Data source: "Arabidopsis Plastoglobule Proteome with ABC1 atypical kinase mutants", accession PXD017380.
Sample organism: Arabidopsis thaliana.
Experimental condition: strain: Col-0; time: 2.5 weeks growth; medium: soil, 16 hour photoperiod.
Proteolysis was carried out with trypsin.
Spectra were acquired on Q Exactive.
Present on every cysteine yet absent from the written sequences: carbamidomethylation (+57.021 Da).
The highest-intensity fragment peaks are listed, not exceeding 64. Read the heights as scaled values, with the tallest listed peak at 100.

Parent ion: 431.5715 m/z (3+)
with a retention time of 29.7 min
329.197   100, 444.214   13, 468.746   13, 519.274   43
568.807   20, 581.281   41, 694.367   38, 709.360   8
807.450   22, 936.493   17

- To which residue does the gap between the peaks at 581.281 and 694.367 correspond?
  Measured gap 113.086 versus residue mass 113.084: a match to leucine or isoleucine (L/I).

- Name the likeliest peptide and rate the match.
  GVVTEIIHDPGR
Posterior probability: 99%

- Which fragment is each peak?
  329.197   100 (y3), 444.214   13 (unknown), 468.746   13 (y8 2+), 519.274   43 (y9 2+)
568.807   20 (y10 2+), 581.281   41 (y5), 694.367   38 (y6), 709.360   8 (unknown)
807.450   22 (y7), 936.493   17 (y8)

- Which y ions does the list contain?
  y3, y5, y6, y7, y8, y9 and y10.

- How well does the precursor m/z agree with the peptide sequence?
  The expected m/z is 431.5701, making the error +3.3 ppm.

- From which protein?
  Large ribosomal subunit protein uL2z (RPL8A, P46286), residues 43 to 54; the same sequence is also encoded elsewhere (other genes: 1).